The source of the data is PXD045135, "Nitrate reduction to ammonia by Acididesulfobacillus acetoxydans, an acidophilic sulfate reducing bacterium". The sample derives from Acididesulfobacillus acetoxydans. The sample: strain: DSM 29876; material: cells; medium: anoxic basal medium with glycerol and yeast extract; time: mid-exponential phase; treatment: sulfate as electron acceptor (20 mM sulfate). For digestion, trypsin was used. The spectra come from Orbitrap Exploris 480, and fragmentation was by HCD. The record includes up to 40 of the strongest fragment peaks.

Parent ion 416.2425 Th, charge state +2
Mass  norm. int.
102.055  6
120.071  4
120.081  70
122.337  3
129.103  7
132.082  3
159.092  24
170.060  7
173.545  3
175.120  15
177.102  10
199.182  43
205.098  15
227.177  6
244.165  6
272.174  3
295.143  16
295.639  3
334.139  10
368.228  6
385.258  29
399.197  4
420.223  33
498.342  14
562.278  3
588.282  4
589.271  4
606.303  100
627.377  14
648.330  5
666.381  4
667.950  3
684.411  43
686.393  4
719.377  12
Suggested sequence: FGEIPLR
Conf.: 99%
Competing matches: none
Formula: C39H62N10O10
Precursor mass error: +6.5 ppm
Protein match: Zinc- or iron-chelating domain containing protein (DEACI_0274, A0A8S0W1P0)
Position in protein: 155-161
Observed mass: 830.470 Da
Order not fixed by the main ion series: P5-L6
Peak labels:
* 175.12 = y1
* 385.26 = y3
* 498.34 = y4
* 684.41 = y6
* 205.10 = b2
* 334.14 = b3
* 368.23 = y3-NH3
* 177.10 = a2
* 102.06 = immonium E
* 120.08 = immonium F